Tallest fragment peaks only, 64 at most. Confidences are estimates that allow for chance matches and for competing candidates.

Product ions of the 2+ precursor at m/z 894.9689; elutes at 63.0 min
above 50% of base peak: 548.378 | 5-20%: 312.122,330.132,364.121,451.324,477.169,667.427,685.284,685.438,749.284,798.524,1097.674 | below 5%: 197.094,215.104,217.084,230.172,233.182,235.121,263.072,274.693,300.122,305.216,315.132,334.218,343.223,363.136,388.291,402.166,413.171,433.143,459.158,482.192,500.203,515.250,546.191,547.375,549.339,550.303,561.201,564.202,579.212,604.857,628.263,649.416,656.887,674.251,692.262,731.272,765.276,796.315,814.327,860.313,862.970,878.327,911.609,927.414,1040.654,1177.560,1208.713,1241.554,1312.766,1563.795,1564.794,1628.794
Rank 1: [+42.0106]-ATDM[+15.9949]SQGELIHPK[+304.2071]
Estimated probability: 0.99
Modifications: acetylation on the N-terminus, oxidation on M4 and a TMTpro tag on K13; Chemical formula: C70[13C]7H126N18[15N]2O26S; Monoisotopic mass: 1787.9048 Da; Error: +10.3 ppm; Intensity explained: 86%; Bond coverage: 11 of 12; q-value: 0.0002; Source protein: Heterochromatin protein 1-binding protein 3 (Hp1bp3, Q3TEA8); Protein positions: 2-14; Organism: Mus musculus
Assigned peaks: [(197.094, "b2-H2O"), (215.104, "b2"), (217.084, "int TD"), (235.121, "int HP"), (263.072, "int DM[+15.9949]"), (305.216, "intact tag"), (312.122, "b3-H2O"), (315.132, "int QGE"), (330.132, "b3"), (363.136, "int M[+15.9949]SQ"), (364.121, "int TDM[+15.9949]"), (402.166, "int SQGE"), (413.171, "b4-CH4SO"), (451.324, "y1"), (459.158, "b4-H2O"), (477.169, "b4"), (500.203, "b5-CH4SO"), (546.191, "b5-H2O"), (548.378, "y2"), (549.339, "y7 2+"), (564.202, "b5"), (604.857, "y8-NH3 2+"), (628.263, "b6-CH4SO"), (656.887, "y9 2+"), (667.427, "y3-H2O"), (674.251, "b6-H2O"), (685.284, "b7-CH4SO"), (685.438, "y3"), (692.262, "b6"), (731.272, "b7-H2O"), (749.284, "b7"), (798.524, "y4"), (814.327, "b8-CH4SO"), (860.313, "b8-H2O"), (862.970, "p-CH4SO 2+"), (878.327, "b8"), (911.609, "y5"), (927.414, "b9-CH4SO"), (1040.654, "y6"), (1097.674, "y7"), (1177.560, "b11-CH4SO"), (1208.713, "y8-NH3"), (1241.554, "b11"), (1312.766, "y9")]

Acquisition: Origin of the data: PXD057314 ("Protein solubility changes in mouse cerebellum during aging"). The biological source of the sample is Mus musculus. Recorded for this sample: run type: fraction series; material: cerebellum; fraction: 42. For digestion, trypsin was used. Acquisition details: instrument Orbitrap Exploris 480, fragmentation HCD.